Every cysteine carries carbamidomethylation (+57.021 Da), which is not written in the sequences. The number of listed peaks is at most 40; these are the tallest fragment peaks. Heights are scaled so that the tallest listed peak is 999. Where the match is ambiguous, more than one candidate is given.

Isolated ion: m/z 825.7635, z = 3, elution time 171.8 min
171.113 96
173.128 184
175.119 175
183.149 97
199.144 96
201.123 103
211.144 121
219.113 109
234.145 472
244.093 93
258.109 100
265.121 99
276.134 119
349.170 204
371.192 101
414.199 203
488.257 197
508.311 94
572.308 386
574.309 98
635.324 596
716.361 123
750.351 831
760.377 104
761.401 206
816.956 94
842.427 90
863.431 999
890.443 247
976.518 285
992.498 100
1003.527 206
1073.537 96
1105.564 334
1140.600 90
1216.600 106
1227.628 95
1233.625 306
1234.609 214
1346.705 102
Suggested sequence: AVQDVESLSSLIQEILDFNQAR - 99%
Formula: C107H175N29O38; Monoisotopic mass: 2474.2653 Da; Intensity explained: 59%; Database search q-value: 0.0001; Observed mass: 2474.269 Da; Residues the ladder does not order: A1-V2, Q3-D4, V5-L8, S9-L11, N19-A21
Marked peaks: 175.119 y1 | 488.257 y4 | 635.324 y5 | 750.351 y6 | 863.431 y7 | 976.518 y8 | 1105.564 y9 | 1233.625 y10 | 1346.705 y11 | 171.113 b2 | 414.199 b4 | 842.427 b8 | 1216.600 y10-NH3 | 173.128 int. SL-CO | 201.123 int. SL | 244.093 int. QD | 258.109 int. QE | 371.192 int. IQE

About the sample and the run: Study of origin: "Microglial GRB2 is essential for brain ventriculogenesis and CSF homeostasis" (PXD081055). The sample is from Mus musculus. The protein sample was treated with trypsin for digestion. Instrument = Q Exactive Plus; fragmentation = HCD.